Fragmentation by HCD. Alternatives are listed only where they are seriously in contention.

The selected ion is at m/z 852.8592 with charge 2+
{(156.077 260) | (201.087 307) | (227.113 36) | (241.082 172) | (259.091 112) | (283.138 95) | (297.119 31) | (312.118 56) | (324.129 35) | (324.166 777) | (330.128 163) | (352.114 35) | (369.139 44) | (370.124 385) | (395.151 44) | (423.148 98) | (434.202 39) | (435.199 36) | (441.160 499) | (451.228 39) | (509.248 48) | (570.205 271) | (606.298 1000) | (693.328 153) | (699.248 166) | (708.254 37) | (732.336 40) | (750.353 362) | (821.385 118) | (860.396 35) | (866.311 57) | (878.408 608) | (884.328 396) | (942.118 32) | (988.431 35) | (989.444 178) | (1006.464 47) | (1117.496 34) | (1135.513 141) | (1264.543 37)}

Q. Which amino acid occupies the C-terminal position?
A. Histidine [H].

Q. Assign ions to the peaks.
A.
- y1+ +H, 156.077
- y2+ +A, 227.113
- y3+ +P, 324.166
- y5+ +GQ, 509.248
- y6+ +P, 606.298
- y7+ +S, 693.328
- y8+ +G, 750.353
- y9+ +A, 821.385
- y10+ +G, 878.408
- y11+ +Q, 1006.464
- y12+ +E, 1135.513
- y13+ +E, 1264.543
- b2+ +(-17.03)-QE, 241.082
- b3+ +E, 370.124
- b4+ +A, 441.160
- b5+ +E, 570.205
- b6+ +E, 699.248
- b8+ +QG, 884.328
- y4-NH3+, 435.199
- y8-H2O+, 732.336
- y10-H2O+, 860.396
- y11-NH3+, 989.444
- y12-H2O+, 1117.496
- b3-H2O+, 352.114
- b4-H2O+, 423.148
- b8-H2O+, 866.311
- int EA, 201.087
- int EE, 259.091
- int PGQ, 283.138
- int EEA-H2O, 312.118
- int EEA, 330.128
- int PGQPA, 451.228

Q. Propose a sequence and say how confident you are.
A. (-17.03)-QEEAEEQGAGSPGQPAH
Confidence: 99%